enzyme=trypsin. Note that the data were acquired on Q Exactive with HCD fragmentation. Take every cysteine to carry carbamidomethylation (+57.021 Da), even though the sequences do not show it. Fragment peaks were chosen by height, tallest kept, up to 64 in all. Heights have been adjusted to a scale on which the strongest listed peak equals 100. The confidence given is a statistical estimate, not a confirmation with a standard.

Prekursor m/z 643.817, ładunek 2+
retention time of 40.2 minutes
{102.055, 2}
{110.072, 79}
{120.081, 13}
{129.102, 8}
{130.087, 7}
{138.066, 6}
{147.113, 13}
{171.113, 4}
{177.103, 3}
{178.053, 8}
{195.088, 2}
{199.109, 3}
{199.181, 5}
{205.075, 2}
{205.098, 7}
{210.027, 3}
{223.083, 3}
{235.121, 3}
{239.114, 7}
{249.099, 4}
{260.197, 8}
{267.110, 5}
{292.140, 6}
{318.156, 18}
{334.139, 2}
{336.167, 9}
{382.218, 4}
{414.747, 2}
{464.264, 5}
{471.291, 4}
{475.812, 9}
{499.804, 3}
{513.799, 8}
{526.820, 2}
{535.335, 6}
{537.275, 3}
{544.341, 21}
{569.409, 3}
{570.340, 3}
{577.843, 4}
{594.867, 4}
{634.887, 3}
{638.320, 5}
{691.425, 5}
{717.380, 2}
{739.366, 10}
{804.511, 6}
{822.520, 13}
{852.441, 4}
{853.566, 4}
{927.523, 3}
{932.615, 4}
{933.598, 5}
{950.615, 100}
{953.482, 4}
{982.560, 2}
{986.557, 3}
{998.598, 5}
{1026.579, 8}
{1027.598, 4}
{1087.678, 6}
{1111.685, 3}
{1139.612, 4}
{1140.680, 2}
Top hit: FGETLTTGTTMK
Reliability: 0.90
Modifications: none
Formula: C55H91N13O20S
Calculated mass: 1285.6224 Da
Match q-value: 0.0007
Neutral mass: 1285.619 Da
Matched peaks: Imm-E at 102.055, Imm-F at 120.081, y_1-H2O at 129.102, y_1-NH3 at 130.087, y_1 at 147.113, a_2 at 177.103, b_2 at 205.098, b_3 at 334.139, y_5 at 537.275, y_6 at 638.320, y_7 at 739.366, y_8 at 852.441, y_9 at 953.482